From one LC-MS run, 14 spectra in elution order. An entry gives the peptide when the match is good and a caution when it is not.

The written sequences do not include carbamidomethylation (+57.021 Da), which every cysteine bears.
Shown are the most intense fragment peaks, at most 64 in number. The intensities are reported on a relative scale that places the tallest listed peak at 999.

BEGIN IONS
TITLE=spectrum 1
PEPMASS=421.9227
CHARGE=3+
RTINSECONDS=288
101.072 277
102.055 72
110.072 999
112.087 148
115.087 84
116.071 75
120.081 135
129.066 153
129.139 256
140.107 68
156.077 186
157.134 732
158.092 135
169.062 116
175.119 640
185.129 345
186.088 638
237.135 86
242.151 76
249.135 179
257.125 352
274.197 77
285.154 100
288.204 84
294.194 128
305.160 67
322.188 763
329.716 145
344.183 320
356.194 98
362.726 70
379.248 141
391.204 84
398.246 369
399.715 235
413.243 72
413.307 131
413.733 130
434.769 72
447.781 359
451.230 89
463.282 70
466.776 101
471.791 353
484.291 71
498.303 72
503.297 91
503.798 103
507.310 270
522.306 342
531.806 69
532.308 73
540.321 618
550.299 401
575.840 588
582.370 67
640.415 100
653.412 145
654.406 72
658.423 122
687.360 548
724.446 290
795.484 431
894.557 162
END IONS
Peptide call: IAGQVAAANK(+28.03)K(+28.03)H
Estimated confidence: fairly confident
Mods: dimethylation on K10 and dimethylation on K11
Monoisotopic mass: 1262.7459 Da
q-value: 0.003
Organism: Mus musculus
Matched peaks: 110.072 [immonium H], 157.134 [a2+], 186.088 [int(GQ)], 540.321 [b6+], 575.840 [y11++], 795.484 [y7+], 398.246 [y7++], 447.781 [y8++], 257.125 [int(AGQ)], 185.129 [b2+], 522.306 [b6-H2O+], 724.446 [y6+], 101.072 [immonium Q], 156.077 [y1+], 894.557 [y8+], 129.066 [int(AG)], 653.412 [y5+], 158.092 [int(GQ-CO)], 294.194 [y2-H2O+], 503.798 [y9-NH3++ isotope], 285.154 [int(GQV)], 356.194 [int(AGQV)], 503.297 [y9-NH3++], 242.151 [b3+], 532.308 [y10-NH3++ isotope], 362.726 [y6++], 531.806 [y10-NH3++], 582.370 [y4+]

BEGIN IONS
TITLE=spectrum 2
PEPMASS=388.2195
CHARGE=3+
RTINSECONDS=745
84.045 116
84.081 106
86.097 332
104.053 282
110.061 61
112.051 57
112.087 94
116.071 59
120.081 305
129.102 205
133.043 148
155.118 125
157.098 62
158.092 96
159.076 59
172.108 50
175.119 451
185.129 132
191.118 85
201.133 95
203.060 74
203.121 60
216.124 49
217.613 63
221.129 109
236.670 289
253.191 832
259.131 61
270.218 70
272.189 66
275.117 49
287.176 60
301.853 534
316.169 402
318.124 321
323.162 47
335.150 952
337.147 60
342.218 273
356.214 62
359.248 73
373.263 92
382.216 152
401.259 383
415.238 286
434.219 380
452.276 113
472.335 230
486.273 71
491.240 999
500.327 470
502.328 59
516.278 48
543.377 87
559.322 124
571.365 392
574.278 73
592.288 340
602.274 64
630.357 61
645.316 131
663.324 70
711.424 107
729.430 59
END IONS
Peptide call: IK(+28.03)MVATGVCR
Estimated confidence: fairly confident
Mods: dimethylation on K2
Monoisotopic mass: 1161.6362 Da
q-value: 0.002
Organism: Mus musculus
Matched peaks: 491.240 [y4+], 335.150 [y2+], 253.191 [b2-NH3+], 500.327 [b4+], 175.119 [y1+], 571.365 [b5+], 401.259 [b3+], 434.219 [y3+], 592.288 [y5+], 86.097 [immonium L/I], 318.124 [y2-NH3+], 104.053 [immonium M], 472.335 [a4+], 129.102 [int(GV-CO)], 382.216 [precursor-H2O+++], 133.043 [immonium C(cam)], 645.316 [y6-H2O+], 711.424 [b7-H2O+], 158.092 [y1-NH3+], 201.133 [b3++], 112.087 [immonium R-NH3], 373.263 [a3+], 574.278 [y5-H2O+], 270.218 [b2+], 663.324 [y6+], 217.613 [y3++], 356.214 [b7-H2O++], 157.098 [int(GV)], 729.430 [b7+], 159.076 [int(TG)], 516.278 [y9-H2O++], 323.162 [y6-H2O++]

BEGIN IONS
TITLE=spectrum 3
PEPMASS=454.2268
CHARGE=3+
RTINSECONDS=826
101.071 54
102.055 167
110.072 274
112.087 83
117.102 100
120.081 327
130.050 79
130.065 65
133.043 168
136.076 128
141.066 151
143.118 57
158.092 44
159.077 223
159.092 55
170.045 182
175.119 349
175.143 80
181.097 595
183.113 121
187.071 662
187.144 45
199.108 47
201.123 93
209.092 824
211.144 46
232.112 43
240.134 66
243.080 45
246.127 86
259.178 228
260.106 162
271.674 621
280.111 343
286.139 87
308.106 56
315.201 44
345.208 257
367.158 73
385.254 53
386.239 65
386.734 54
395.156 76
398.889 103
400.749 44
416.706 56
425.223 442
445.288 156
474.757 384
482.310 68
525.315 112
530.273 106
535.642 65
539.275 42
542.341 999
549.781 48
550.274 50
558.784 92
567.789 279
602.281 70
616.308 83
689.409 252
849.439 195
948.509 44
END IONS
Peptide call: EPGEVCFPGGK(+28.03)R
Estimated confidence: fairly confident
Mods: dimethylation on K11
Monoisotopic mass: 1359.6605 Da
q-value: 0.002
Organism: Mus musculus
Matched peaks: 542.341 [y5+], 209.092 [b2-H2O+], 187.071 [int(GE)], 271.674 [y5++], 425.223 [y7++], 474.757 [y8++], 175.119 [y1+], 280.111 [int(CF-CO)], 120.081 [immonium F], 567.789 [y10++], 345.208 [y6++], 689.409 [y6+], 159.077 [int(GE-CO)], 849.439 [y7+], 133.043 [immonium C(cam)], 102.055 [a1+], 260.106 [int(VC)], 445.288 [y4+], 525.315 [y5-NH3+], 530.273 [y9-H2O++], 558.784 [y10-H2O++], 286.139 [int(GEV)], 112.087 [immonium R-NH3], 395.156 [b4-H2O+], 308.106 [int(CF)], 416.706 [y7-NH3++], 199.108 [a2+], 948.509 [y8+], 158.092 [y1-NH3+], 232.112 [int(VC-CO)], 539.275 [y9++]

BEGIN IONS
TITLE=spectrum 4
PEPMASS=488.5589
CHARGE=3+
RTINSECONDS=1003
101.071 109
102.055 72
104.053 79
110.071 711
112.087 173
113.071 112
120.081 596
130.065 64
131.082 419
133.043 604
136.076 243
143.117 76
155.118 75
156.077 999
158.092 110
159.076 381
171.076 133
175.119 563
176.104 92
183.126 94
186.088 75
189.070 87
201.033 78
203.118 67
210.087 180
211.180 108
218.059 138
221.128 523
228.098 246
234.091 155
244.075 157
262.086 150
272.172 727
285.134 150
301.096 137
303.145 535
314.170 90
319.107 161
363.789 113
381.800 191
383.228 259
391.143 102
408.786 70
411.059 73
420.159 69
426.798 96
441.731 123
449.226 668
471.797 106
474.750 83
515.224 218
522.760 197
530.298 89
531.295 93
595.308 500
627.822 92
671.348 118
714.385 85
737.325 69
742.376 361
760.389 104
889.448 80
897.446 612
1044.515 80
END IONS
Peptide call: TGCTFPEK(+28.03)PDFH
Estimated confidence: fairly confident
Mods: dimethylation on K8
Monoisotopic mass: 1462.6551 Da
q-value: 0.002
Organism: Mus musculus
Matched peaks: 156.077 [y1+], 110.071 [immonium H], 449.226 [y7++], 897.446 [y7+], 133.043 [immonium C(cam)], 120.081 [immonium F], 303.145 [y2+], 595.308 [int(PEK(+28.03)PD)], 131.082 [a2+], 159.076 [b2+], 742.376 [int(PEK(+28.03)PDF)], 383.228 [int(PEK(+28.03))], 515.224 [y4+], 522.760 [y8++], 319.107 [b3+], 244.075 [int(CT-H2O)], 234.091 [int(CT-CO)], 285.134 [y2-H2O+], 262.086 [int(CT)], 218.059 [int(GC)], 301.096 [b3-H2O+], 671.348 [y5+], 530.298 [int(FPEK(+28.03))], 1044.515 [y8+], 102.055 [immonium E], 420.159 [b4+]

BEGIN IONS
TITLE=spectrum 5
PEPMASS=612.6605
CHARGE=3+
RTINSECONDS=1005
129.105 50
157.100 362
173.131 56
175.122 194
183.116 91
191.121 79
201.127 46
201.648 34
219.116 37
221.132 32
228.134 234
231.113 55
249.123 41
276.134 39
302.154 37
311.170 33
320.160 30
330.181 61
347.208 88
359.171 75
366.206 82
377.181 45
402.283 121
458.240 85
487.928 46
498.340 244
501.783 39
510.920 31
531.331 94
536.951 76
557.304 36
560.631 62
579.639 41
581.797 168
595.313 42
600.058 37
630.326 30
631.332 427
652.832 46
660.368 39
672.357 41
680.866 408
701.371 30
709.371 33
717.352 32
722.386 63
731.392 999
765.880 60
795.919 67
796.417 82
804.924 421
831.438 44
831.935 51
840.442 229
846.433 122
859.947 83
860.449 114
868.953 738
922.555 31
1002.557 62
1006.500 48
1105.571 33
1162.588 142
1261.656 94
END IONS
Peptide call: VGAFTVVCK(+28.03)DAEEAK(+28.03)R
Estimated confidence: fairly confident
Mods: dimethylation on K9 and dimethylation on K15
Monoisotopic mass: 1834.9611 Da
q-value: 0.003
Organism: Mus musculus
Matched peaks: 868.953 [y15++], 631.332 [y10++], 804.924 [y13++], 680.866 [y11++], 157.100 [b2+], 228.134 [b3+], 840.442 [y14++], 581.797 [y9++], 1162.588 [y9+], 846.433 [y7+], 402.283 [y3+], 860.449 [y15-H2O++ isotope], 1261.656 [y10+], 458.240 [b5-H2O+], 859.947 [y15-H2O++], 796.417 [y13-NH3++], 366.206 [y6++], 536.951 [y13+++], 795.919 [y13-H2O++], 722.386 [y12-H2O++], 560.631 [y14+++], 1002.557 [y8+], 231.113 [int(FT-H2O)], 831.935 [y14-NH3++], 129.105 [a2+], 377.181 [int(GAFT)], 831.438 [b15++], 249.123 [int(FT)], 579.639 [y15+++], 672.357 [y11-NH3++], 660.368 [y5+], 501.783 [y8++], 276.134 [int(GAF)], 557.304 [b6-H2O+], 1105.571 [b10+], 320.160 [int(AFT)]

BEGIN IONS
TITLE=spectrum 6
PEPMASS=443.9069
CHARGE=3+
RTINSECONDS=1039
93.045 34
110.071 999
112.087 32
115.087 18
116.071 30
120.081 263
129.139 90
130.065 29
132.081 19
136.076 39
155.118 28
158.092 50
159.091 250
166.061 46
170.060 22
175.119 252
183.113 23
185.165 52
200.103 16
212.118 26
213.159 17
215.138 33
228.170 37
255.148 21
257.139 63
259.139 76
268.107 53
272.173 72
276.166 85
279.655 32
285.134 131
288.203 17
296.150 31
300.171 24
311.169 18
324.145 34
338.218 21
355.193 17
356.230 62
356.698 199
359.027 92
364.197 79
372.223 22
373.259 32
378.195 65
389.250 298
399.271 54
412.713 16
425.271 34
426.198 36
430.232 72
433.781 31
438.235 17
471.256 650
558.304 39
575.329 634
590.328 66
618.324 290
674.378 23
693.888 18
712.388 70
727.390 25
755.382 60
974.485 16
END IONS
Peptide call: (+28.03)-KAQDFHWLTR
Estimated confidence: tentative
Competing matches: K(+28.03)AQDFHWLTR (tentative)
Organism: Mus musculus
Matched peaks, assuming the first: 110.071 [immonium H], 471.256 [b4+], 575.329 [y4+], 389.250 [y3+], 618.324 [b5+], 120.081 [immonium F], 175.119 [y1+], 159.091 [immonium W], 356.698 [y5++], 285.134 [int(FH)], 129.139 [a1+], 276.166 [y2+], 259.139 [y2-NH3+], 430.232 [y6++], 272.173 [int(WL-CO)], 712.388 [y5+], 590.328 [a5+], 378.195 [b6++], 257.139 [int(FH-CO)], 356.230 [b3+], 755.382 [b6+], 158.092 [y1-NH3+], 558.304 [y4-NH3+], 228.170 [b2+], 324.145 [int(HW)], 215.138 [int(LT)], 112.087 [immonium R-NH3], 279.655 [y4-NH3++], 296.150 [int(HW-CO)], 727.390 [a6+], 300.171 [int(WL)], 372.223 [y3-NH3+], 338.218 [b3-H2O+], 438.235 [precursor-NH3+++], 200.103 [int(AQ)], 974.485 [y7+]

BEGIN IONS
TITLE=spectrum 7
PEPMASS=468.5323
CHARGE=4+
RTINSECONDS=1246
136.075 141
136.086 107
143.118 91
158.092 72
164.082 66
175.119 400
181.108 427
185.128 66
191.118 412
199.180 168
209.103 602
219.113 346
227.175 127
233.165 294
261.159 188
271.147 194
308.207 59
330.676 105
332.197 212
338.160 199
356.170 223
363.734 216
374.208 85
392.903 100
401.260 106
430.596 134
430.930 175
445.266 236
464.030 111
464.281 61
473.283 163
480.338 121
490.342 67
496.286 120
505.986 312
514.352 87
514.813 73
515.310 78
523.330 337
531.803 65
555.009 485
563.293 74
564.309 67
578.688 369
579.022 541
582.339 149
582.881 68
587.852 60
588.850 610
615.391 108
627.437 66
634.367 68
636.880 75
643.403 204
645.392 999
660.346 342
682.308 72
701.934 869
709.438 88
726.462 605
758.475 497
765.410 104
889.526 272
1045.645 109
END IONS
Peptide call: HAFLILMK(+28.03)YPK(+28.03)VQAR
Estimated confidence: fairly confident
Mods: dimethylation on K8 and dimethylation on K11
Monoisotopic mass: 1870.1015 Da
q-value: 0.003
Organism: Mus musculus
Matched peaks: 645.392 [y10++], 701.934 [y11++], 588.850 [y9++], 726.462 [y6+], 209.103 [b2+], 579.022 [y14+++ isotope], 758.475 [y12++], 555.009 [y13+++], 181.108 [a2+], 191.118 [int(AF-CO)], 175.119 [y1+], 578.688 [y14+++], 219.113 [int(AF)], 523.330 [y8++], 505.986 [y12+++], 233.165 [int(FL-CO)], 889.526 [y7+], 445.266 [y7++], 356.170 [b3+], 363.734 [y6++], 332.197 [int(AFL)], 338.160 [b3-H2O+], 261.159 [int(FL)], 430.930 [y10+++ isotope], 199.180 [int(LI-CO)], 473.283 [y4+], 582.339 [b5+], 136.075 [immonium Y], 430.596 [y10+++], 227.175 [int(LI)], 464.030 [precursor-H2O++++], 1045.645 [y8+], 401.260 [int(LMK(+28.03))], 392.903 [y9+++], 709.438 [y6-NH3+], 515.310 [y8-NH3++ isotope], 636.880 [y10-NH3++], 514.813 [y8-NH3++], 158.092 [y1-NH3+], 464.281 [precursor-H2O++++ isotope]

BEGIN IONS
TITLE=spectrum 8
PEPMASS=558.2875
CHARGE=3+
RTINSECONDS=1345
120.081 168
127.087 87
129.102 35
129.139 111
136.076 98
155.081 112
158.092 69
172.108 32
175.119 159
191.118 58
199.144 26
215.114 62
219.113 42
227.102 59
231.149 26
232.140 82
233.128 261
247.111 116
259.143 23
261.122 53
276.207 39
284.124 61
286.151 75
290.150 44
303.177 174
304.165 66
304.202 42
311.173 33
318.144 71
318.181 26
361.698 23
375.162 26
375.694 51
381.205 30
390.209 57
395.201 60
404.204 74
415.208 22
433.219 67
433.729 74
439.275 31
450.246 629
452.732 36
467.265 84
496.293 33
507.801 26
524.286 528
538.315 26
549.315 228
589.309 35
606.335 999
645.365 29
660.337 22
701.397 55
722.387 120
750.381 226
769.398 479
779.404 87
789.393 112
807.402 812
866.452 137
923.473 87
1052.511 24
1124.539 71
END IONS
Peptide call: K(+28.03)FYGPEGPYGVFAGR
Estimated confidence: tentative
Competing matches: (+28.03)-KFYGPEGPYGVFAGR (doubtful)
Matched peaks, assuming the first: 606.335 [y6+], 807.402 [b7+], 450.246 [y4+], 524.286 [b4+], 769.398 [y7+], 233.128 [int(PY-CO)], 549.315 [y5+], 750.381 [b6+], 303.177 [y3+], 120.081 [immonium F], 175.119 [y1+], 866.452 [y8+], 722.387 [a6+], 155.081 [int(GP)], 789.393 [b7-H2O+], 129.139 [a1+], 136.076 [immonium Y], 779.404 [a7+], 127.087 [int(GP-CO)], 923.473 [y9+], 467.265 [b3+], 232.140 [y2+], 286.151 [y3-NH3+], 404.204 [b7++], 433.729 [y8++], 318.144 [int(YGP)], 1124.539 [b10+], 158.092 [y1-NH3+], 433.219 [y4-NH3+], 304.165 [int(GVF)], 215.114 [y2-NH3+], 284.124 [int(GPE)], 395.201 [b7-H2O++], 227.102 [int(PE)], 191.118 [int(FA-CO)], 261.122 [int(PY)], 375.694 [b6++], 219.113 [int(FA)], 304.202 [b2+], 276.207 [a2+], 452.732 [b8++], 589.309 [y6-NH3+], 496.293 [a4+], 311.173 [b5++], 318.181 [int(VFA)], 1052.511 [y10+]

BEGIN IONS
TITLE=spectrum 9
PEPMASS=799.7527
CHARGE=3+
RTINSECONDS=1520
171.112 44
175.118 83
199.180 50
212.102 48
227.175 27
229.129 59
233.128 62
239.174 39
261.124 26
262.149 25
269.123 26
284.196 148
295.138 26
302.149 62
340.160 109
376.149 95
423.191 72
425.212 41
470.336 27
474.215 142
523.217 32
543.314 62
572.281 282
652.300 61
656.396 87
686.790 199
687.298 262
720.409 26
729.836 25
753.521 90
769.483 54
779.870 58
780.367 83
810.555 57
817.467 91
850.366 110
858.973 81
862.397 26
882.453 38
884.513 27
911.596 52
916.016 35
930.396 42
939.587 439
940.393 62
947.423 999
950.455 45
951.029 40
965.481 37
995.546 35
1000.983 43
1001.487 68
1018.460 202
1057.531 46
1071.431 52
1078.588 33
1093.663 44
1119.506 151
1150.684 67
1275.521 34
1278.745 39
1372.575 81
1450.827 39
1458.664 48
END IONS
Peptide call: GLILTVK(+28.03)GEPGGQTAPYDFYSR
Estimated confidence: fairly confident
Mods: dimethylation on K7
Monoisotopic mass: 2396.2376 Da
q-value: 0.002
Organism: Mus musculus
Matched peaks: 947.423 [y7+], 939.587 [b9+], 572.281 [y4+], 687.298 [y5+], 1018.460 [y8+], 1119.506 [y9+], 284.196 [b3+], 474.215 [y7++], 850.366 [y6+], 340.160 [int(PGGQ)], 376.149 [int(PYD)], 753.521 [b7+], 175.118 [y1+], 1001.487 [y18++ isotope], 1150.684 [b12+], 233.128 [int(PY-CO)], 810.555 [b8+], 911.596 [a9+], 199.180 [int(LI-CO)], 1458.664 [y13+], 212.102 [int(PGG)], 1057.531 [y19++], 950.455 [y17++], 1093.663 [b11+], 171.112 [b2+], 1000.983 [y18++], 930.396 [y7-NH3+], 425.212 [y3+], 1278.745 [b13+], 1450.827 [b15+], 523.217 [int(PYDF)], 227.175 [int(LI)], 470.336 [int(LTVK(+28.03))], 261.124 [int(PY)], 729.836 [y13++], 262.149 [y2+]

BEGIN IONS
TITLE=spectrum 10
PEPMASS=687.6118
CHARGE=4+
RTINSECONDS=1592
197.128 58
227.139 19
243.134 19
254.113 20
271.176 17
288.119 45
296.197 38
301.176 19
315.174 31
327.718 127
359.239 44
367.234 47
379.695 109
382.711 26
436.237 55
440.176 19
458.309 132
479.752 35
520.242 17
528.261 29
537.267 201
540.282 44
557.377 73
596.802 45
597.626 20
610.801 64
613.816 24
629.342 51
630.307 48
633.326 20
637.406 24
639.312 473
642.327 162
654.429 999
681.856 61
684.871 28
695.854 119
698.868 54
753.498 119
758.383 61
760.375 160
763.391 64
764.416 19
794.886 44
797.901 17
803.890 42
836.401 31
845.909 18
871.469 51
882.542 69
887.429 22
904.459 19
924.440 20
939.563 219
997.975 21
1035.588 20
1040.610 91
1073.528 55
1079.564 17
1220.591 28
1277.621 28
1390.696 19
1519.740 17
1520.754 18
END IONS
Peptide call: K(+28.03)TFSHELSDFGLESTTGEVPVVAIR
Estimated confidence: leaning
Competing matches: (+28.03)-KTFSHELSDFGLESTTGEVPVVAIR (doubtful)
Organism: Mus musculus
Matched peaks, assuming the first: 654.429 [y6+], 639.312 [b11++], 939.563 [y9+], 537.267 [b9++], 760.375 [b13++], 458.309 [y4+], 327.718 [y6++], 695.854 [b12++], 753.498 [y7+], 379.695 [b6++], 1040.610 [y10+], 557.377 [y5+], 882.542 [y8+], 610.801 [b10++], 758.383 [b6+], 197.128 [int(VP)], 1073.528 [b9+], 436.237 [b7++], 871.469 [b7+], 629.342 [b5+], 630.307 [b11-H2O++], 367.234 [int(PVVA)], 288.119 [int(TGE)], 794.886 [b14-H2O++], 359.239 [y3+], 803.890 [b14++], 296.197 [int(VPV)], 479.752 [b8++], 315.174 [b5++], 528.261 [b9-H2O++], 1220.591 [b10+], 1277.621 [b11+], 637.406 [y6-NH3+], 997.975 [b18++], 924.440 [b17-H2O++], 1390.696 [b12+], 243.134 [int(EL)], 764.416 [y15++], 1520.754 [b13+ isotope], 845.909 [b15-NH3++], 271.176 [y2-NH3+], 1519.740 [b13+]

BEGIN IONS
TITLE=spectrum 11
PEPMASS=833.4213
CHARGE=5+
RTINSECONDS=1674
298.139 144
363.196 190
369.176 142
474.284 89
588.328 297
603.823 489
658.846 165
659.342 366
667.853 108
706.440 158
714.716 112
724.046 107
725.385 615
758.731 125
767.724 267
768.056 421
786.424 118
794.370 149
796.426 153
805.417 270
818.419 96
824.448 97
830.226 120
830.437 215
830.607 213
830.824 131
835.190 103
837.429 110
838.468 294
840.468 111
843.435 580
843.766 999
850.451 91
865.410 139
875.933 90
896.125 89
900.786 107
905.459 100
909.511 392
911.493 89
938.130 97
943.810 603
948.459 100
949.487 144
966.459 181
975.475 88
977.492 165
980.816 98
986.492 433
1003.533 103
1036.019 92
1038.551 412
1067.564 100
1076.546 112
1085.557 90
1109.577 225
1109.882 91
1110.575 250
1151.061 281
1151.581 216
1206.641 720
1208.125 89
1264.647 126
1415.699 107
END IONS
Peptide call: RPQPEEGATYEGIQK(+28.03)K(+28.03)ETAMINWDQPAEAIHNWIR
Estimated confidence: leaning
Matched peaks: 843.766 [b22+++ isotope], 1206.641 [y10+], 725.385 [y5+], 943.810 [b24+++], 843.435 [b22+++], 603.823 [y10++], 986.492 [b25+++], 768.056 [b20+++ isotope], 1038.551 [y8+], 909.511 [y7+], 659.342 [y11-NH3++], 588.328 [y4+], 838.468 [y6+], 805.417 [b21+++], 767.724 [b20+++], 1110.575 [y9+ isotope], 1109.577 [y9+], 363.196 [y5++], 966.459 [b9+], 658.846 [y11-H2O++], 794.370 [b7+], 298.139 [int(PAE)], 369.176 [b6++], 865.410 [b8+], 1264.647 [b22++], 1076.546 [b19-H2O++], 667.853 [y11++], 724.046 [b19+++], 905.459 [b23+++], 948.459 [b9-H2O+], 818.419 [y13++], 1085.557 [b19++], 474.284 [y3+]

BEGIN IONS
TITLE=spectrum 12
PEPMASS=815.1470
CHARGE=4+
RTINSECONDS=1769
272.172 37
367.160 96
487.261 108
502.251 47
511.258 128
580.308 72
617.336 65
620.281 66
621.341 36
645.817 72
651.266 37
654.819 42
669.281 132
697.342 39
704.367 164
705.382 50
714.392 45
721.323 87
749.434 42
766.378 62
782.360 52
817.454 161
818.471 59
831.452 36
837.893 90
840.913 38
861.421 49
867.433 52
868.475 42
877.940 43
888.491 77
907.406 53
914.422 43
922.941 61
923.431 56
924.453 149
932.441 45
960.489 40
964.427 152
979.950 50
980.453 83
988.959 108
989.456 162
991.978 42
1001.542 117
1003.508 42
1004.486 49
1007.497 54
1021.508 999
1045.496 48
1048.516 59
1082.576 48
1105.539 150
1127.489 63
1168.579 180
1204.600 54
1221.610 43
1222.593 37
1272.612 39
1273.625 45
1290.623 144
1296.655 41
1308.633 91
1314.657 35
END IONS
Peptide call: EQFYHK(+28.03)VNFSPPGDTSNLFPGTWYLER
Estimated confidence: doubtful
Matched peaks: 1021.508 [y8+], 1168.579 [y9+], 989.456 [b17++ isotope], 924.453 [y7+], 1290.623 [b10-H2O+], 511.258 [y8++], 988.959 [b17++], 367.160 [int(PPGD)], 1308.633 [b10+], 837.893 [b14++], 980.453 [b17-NH3++], 645.817 [b10-H2O++], 580.308 [y4+], 766.378 [y5+], 922.941 [b16-H2O++], 923.431 [b16-NH3++], 867.433 [y6+], 979.950 [b17-H2O++], 861.421 [b6+], 1004.486 [y8-NH3+], 1045.496 [b18++], 502.251 [y8-H2O++], 1221.610 [b9+], 654.819 [b10++], 1003.508 [y8-H2O+], 960.489 [b7+], 697.342 [b18+++]

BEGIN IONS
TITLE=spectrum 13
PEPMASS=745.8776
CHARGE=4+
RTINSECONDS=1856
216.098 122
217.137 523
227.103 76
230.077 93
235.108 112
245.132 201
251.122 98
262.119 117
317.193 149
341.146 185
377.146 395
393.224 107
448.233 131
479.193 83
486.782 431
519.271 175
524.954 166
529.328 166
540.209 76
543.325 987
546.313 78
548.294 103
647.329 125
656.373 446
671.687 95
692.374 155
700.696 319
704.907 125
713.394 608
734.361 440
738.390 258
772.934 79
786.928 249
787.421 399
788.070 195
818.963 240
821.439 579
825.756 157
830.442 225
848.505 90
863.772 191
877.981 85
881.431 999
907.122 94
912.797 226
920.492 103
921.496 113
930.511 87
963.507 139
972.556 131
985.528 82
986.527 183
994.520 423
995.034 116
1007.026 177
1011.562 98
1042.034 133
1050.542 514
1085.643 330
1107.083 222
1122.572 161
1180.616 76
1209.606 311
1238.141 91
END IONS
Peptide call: LMFNDFLSSSSDK(+28.03)QNNLYK(+28.03)GLEAFR
Estimated confidence: leaning
Matched peaks: 881.431 [b7+], 217.137 [a2+], 1050.542 [y18++], 787.421 [y20+++], 377.146 [int(FND)], 700.696 [y18+++], 738.390 [y19+++], 818.963 [y13++], 912.797 [y23+++], 1107.083 [y19++], 245.132 [b2+], 863.772 [y22+++], 1007.026 [y17++], 825.756 [y21+++], 692.374 [y6+], 963.507 [y16++], 1042.034 [y18-NH3++], 262.119 [int(FN)], 393.224 [y3+], 1011.562 [y8+], 671.687 [y17+++], 230.077 [int(ND)], 1238.141 [y21++], 848.505 [y7+], 546.313 [y13+++], 1180.616 [y20++]

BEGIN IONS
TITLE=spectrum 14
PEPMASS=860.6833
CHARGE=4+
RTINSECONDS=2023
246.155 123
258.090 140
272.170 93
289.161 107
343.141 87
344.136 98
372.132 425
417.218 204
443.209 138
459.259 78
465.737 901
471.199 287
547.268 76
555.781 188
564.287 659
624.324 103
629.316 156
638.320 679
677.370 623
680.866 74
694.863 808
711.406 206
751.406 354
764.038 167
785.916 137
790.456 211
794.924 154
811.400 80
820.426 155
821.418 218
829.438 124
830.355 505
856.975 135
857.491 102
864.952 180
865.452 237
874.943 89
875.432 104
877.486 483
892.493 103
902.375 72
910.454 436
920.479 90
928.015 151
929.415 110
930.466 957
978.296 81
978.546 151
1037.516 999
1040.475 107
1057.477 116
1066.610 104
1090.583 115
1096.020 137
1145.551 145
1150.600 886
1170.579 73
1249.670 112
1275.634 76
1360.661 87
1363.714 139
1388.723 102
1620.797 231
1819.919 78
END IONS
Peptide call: K(+28.03)TK(+28.03)GSPCDPTFILSCAPCNVICSIIFQNR
Estimated confidence: tentative
Competing matches: (+28.03)-KTK(+28.03)GSPCDPTFILSCAPCNVICSIIFQNR (tentative)
Organism: Mus musculus
Matched peaks, assuming the first: 1037.516 [y8+], 930.466 [b8+], 465.737 [b8++], 1150.600 [y9+], 694.863 [b12++], 638.320 [b11++], 564.287 [y4+], 677.370 [y5+], 877.486 [y7+], 910.454 [b16++], 372.132 [int(PCN)], 751.406 [b13++], 471.199 [int(PCNV)], 1620.797 [y13+], 790.456 [y6+], 417.218 [y3+], 555.781 [b10-H2O++], 764.038 [b20+++], 629.316 [b11-H2O++], 794.924 [b14++], 1145.551 [b20++], 258.090 [int(PC)], 1363.714 [y11+], 785.916 [b14-H2O++], 1096.020 [b19++], 1249.670 [y10+], 289.161 [y2+], 1388.723 [b12+], 874.943 [b15++], 459.259 [int(PTFI)], 1275.634 [b11+]

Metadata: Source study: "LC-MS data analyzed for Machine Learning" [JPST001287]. Sample origin: Mus musculus. Conditions of this sample: strain: C57BL/6; material: liver; health: healthy adult male; extract: tryptic and Lys-C peptides; mix: light and heavy dimethyl-labelled liver digest 1:1. Proteolytic enzyme: trypsin. Instrument used: Q Exactive.